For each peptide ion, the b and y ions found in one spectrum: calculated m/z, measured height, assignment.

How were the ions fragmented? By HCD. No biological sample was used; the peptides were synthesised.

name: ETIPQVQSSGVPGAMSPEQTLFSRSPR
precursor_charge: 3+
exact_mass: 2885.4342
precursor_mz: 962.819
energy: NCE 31
mz_array: [175.12, 231.10, 272.17, 344.18, 359.20, 546.30, 569.29, 659.35, 668.36, 702.87, 768.39, 832.41, 880.94, 930.48, 958.99, 1002.50, 1046.02, 1091.60, 1110.05, 1159.58, 1223.61, 1223.63, 1264.63, 1272.14]
intensity_array: [30, 84, 15, 31, 17, 13, 9, 47, 13, 14, 37, 38, 1000, 86, 268, 293, 631, 15, 750, 538, 75, 75, 27, 543]
label: ["y1", "b2", "y2", "b3", "y3", "y9++", "b5", "y11++", "b6", "y12++", "y13++", "y15++", "y16++", "y17++", "y18++", "y19++", "y20++", "y9", "y21++", "y22++", "y23++", "b12", "b24++", "y24++"]

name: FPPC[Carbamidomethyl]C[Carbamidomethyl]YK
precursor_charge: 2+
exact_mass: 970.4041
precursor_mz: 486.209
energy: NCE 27
mz_array: [147.11, 245.13, 310.18, 342.18, 364.15, 412.68, 470.21, 630.24, 727.29, 824.34]
intensity_array: [26, 166, 4, 3, 106, 938, 42, 47, 1000, 92]
label: ["y1", "b2", "y2", "b3", "y5++", "y6++", "y3", "y4", "y5", "y6"]

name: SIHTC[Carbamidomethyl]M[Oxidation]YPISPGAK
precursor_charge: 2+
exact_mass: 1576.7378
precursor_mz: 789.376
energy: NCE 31
mz_array: [147.11, 201.12, 218.15, 275.17, 338.18, 372.22, 439.23, 459.26, 503.71, 599.26, 669.39, 680.80, 689.32, 746.30, 832.46, 909.36, 979.49, 1006.41, 1119.50, 1139.52, 1206.53, 1240.57]
intensity_array: [120, 25, 99, 29, 448, 1000, 179, 377, 26, 46, 345, 163, 803, 102, 113, 291, 79, 117, 137, 203, 161, 296]
label: ["y1", "b2", "y2", "y3", "b3", "y4", "b4", "y5", "b8++", "b5", "y7", "b12++", "y12++", "b6", "y8", "b7", "y9", "b8", "b9", "y10", "b10", "y11"]

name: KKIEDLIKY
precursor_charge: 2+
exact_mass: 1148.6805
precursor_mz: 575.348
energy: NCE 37
mz_array: [182.08, 257.20, 310.18, 370.28, 423.26, 499.32, 536.34, 614.35, 651.37, 727.43, 780.41, 840.52, 893.50, 1021.59]
intensity_array: [446, 281, 1000, 251, 89, 112, 63, 194, 44, 711, 67, 535, 140, 117]
label: ["y1", "b2", "y2", "b3", "y3", "b4", "y4", "b5", "y5", "b6", "y6", "b7", "y7", "y8"]

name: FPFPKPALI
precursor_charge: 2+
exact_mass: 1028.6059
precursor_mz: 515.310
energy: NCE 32
mz_array: [132.10, 245.13, 245.19, 319.72, 392.20, 393.25, 413.28, 441.78, 449.76, 489.25, 541.37, 617.34, 638.42, 785.49, 882.54, 898.52]
intensity_array: [244, 687, 107, 42, 105, 16, 462, 298, 90, 15, 105, 28, 1000, 398, 119, 137]
label: ["y1", "b2", "y2", "y6++", "b3", "y7++", "y4", "y8++", "b8++", "b4", "y5", "b5", "y6", "y7", "y8", "b8"]

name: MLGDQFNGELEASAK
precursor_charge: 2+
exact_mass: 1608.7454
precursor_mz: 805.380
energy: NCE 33
mz_array: [147.11, 218.15, 245.13, 302.15, 305.18, 376.22, 417.18, 505.26, 545.24, 618.35, 692.31, 747.39, 804.41, 806.35, 918.45, 1065.52, 1193.58, 1308.61, 1365.63]
intensity_array: [288, 225, 813, 333, 501, 738, 288, 620, 48, 517, 48, 200, 978, 81, 1000, 902, 182, 72, 607]
label: ["y1", "y2", "b2", "b3", "y3", "y4", "b4", "y5", "b5", "y6", "b6", "y7", "y8", "b7", "y9", "y10", "y11", "y12", "y13"]

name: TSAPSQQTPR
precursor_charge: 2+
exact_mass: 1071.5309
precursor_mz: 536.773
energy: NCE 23
mz_array: [175.12, 189.09, 260.12, 272.17, 357.18, 373.22, 407.21, 442.73, 444.21, 486.25, 501.28, 572.27, 629.34, 700.33, 716.37, 801.37, 813.42, 884.46]
intensity_array: [9, 84, 85, 67, 9, 40, 1000, 686, 26, 28, 37, 16, 14, 17, 55, 20, 479, 84]
label: ["y1", "b2", "b3", "y2", "b4", "y3", "y7++", "y8++", "b5", "y9++", "y4", "b6", "y5", "b7", "y6", "b8", "y7", "y8"]

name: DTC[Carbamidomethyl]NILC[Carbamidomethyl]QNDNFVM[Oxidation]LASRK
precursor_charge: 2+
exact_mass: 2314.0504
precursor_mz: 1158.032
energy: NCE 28
mz_array: [390.25, 461.28, 491.16, 574.37, 604.24, 717.32, 721.40, 799.87, 820.47, 856.42, 1050.00, 1081.58, 1100.52, 1310.65, 1438.71]
intensity_array: [224, 386, 473, 235, 1000, 378, 212, 139, 217, 485, 158, 666, 820, 145, 189]
label: ["y3", "y4", "b4", "y5", "b5", "b6", "y6", "y13++", "y7", "y14++", "y17++", "y9", "y18++", "y11", "y12"]

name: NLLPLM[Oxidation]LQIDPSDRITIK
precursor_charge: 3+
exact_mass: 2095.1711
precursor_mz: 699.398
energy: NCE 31
mz_array: [147.11, 228.13, 260.20, 341.22, 361.24, 438.27, 465.27, 474.33, 630.43, 643.36, 773.42, 811.47, 829.96, 832.49, 878.49, 929.54, 935.03, 1044.57, 1157.65, 1285.71, 1398.80]
intensity_array: [108, 752, 53, 648, 48, 10, 308, 17, 85, 16, 125, 52, 86, 14, 1000, 657, 294, 146, 115, 77, 50]
label: ["y1", "b2", "y2", "b3", "y3", "b4", "y8++", "y4", "y5", "y11++", "y13++", "b7", "y14++", "y7", "y15++", "y8", "y16++", "y9", "y10", "y11", "y12"]

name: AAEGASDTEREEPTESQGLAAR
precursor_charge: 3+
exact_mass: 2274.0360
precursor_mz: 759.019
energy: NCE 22
mz_array: [143.08, 175.12, 246.16, 272.12, 317.19, 329.15, 400.18, 487.30, 515.27, 623.76, 672.29, 702.39, 831.43, 837.41, 894.92, 938.44, 973.96, 1002.47, 1029.53, 1066.99, 1246.52]
intensity_array: [302, 43, 43, 98, 81, 117, 280, 166, 621, 300, 67, 168, 83, 178, 233, 1000, 244, 909, 234, 307, 245]
label: ["b2", "y1", "y2", "b3", "y3", "b4", "b5", "y5", "y10++", "b12++", "b13++", "y7", "y8", "y15++", "y16++", "y17++", "y18++", "y19++", "y10", "y20++", "b12"]

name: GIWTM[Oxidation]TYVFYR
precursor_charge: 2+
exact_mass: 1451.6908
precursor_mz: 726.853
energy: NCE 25
mz_array: [171.11, 175.12, 338.18, 357.19, 458.24, 485.25, 498.24, 548.76, 584.32, 605.28, 641.80, 698.34, 706.32, 747.38, 848.43, 869.39, 968.45, 995.47, 1096.51, 1115.52, 1282.59]
intensity_array: [101, 105, 187, 139, 130, 443, 43, 152, 283, 44, 1000, 7, 28, 290, 577, 22, 32, 545, 861, 11, 245]
label: ["b2", "y1", "y2", "b3", "b4", "y3", "y7++", "y8++", "y4", "b5", "y9++", "y10++", "b6", "y5", "y6", "b7", "b8", "y7", "y8", "b9", "y9"]

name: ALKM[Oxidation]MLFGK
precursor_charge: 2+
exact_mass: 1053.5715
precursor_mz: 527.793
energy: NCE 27
mz_array: [147.11, 185.13, 204.13, 313.22, 351.20, 435.73, 464.29, 492.27, 595.33, 704.38, 742.36, 851.45, 870.46, 908.47]
intensity_array: [206, 184, 267, 61, 207, 1000, 69, 337, 79, 94, 544, 141, 486, 55]
label: ["y1", "b2", "y2", "b3", "y3", "y7++", "y4", "y8++", "y5", "b6", "y6", "b7", "y7", "b8"]